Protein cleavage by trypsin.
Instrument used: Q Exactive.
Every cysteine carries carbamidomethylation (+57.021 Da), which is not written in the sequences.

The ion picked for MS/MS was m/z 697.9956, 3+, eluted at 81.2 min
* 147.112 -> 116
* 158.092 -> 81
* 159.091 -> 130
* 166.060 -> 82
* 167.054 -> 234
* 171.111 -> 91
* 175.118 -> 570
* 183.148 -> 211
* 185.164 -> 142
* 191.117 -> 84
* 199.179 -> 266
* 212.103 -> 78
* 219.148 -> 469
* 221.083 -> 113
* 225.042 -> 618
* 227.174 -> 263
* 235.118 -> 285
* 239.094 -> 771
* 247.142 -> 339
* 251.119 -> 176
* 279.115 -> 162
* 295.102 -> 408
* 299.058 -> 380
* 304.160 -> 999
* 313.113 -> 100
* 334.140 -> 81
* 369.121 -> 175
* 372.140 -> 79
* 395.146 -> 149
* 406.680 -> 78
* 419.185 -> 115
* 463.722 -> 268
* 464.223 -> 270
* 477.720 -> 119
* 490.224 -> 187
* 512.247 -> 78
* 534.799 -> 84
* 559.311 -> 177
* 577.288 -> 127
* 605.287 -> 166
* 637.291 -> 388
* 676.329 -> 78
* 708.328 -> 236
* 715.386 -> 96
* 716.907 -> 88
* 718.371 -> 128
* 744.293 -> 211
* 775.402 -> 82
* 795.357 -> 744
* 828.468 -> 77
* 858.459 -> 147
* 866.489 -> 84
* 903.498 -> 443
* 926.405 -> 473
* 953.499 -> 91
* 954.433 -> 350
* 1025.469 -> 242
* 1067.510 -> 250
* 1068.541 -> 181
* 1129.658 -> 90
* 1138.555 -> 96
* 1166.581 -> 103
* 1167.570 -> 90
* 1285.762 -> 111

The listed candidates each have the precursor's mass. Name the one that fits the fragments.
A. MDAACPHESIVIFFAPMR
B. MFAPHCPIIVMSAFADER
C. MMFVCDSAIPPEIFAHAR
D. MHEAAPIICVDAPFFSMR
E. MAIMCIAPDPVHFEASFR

Option B: MFAPHCPIIVMSAFADER.

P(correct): 99%
Ion assignments: 175.118 y1; 304.160 y2; 419.185 y3; 490.224 y4; 637.291 y5; 708.328 y6; 795.357 y7; 926.405 y8; 1025.469 y9; 1138.555 y10; 279.115 b2; 744.293 b6; 954.433 b8; 477.720 b8^2; 1067.510 b9; 1166.581 b10; 158.092 y1-NH3; 251.119 a2; 334.140 FAD internal; 395.146 PHC internal; 605.287 PHCPI internal; 718.371 PHCPII internal